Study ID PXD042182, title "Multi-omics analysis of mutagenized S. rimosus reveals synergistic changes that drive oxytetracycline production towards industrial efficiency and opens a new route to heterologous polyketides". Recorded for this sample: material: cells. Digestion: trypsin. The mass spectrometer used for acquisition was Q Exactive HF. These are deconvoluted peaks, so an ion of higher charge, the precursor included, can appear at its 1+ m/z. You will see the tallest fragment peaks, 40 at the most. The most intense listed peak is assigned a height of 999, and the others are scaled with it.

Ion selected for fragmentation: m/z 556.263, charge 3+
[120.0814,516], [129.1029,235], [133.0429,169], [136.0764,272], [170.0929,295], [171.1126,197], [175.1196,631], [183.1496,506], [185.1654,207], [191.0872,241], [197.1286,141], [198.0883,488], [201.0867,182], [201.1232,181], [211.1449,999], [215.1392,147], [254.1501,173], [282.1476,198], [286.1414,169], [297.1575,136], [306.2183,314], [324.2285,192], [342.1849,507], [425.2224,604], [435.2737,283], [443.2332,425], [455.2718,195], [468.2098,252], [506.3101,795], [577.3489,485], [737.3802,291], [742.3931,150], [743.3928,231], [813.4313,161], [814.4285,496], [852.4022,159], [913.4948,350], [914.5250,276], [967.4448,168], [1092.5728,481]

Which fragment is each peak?
y4 506.3101, y1 175.1196, imm(F) 120.0814, y5 577.3489, y6 737.3802, y3 435.2737, b5-H2O 468.2098, b3-H2O 282.1476, b2 201.0867, imm(C(cam)) 133.0429, internal-VAD 286.1414, y7 852.4022

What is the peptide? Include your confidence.
* EAVADITDDC(cam)AAFLR (99%)

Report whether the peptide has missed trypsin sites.
Zero.

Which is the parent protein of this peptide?
YjbQ family protein (SRIMR7_04425, A0ABY3YVK5), residues 18 to 32.

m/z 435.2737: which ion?
The identity of the m/z 435.2737 peak is y3: the last 3 residues (FLR), charge 1+.

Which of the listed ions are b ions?
b2.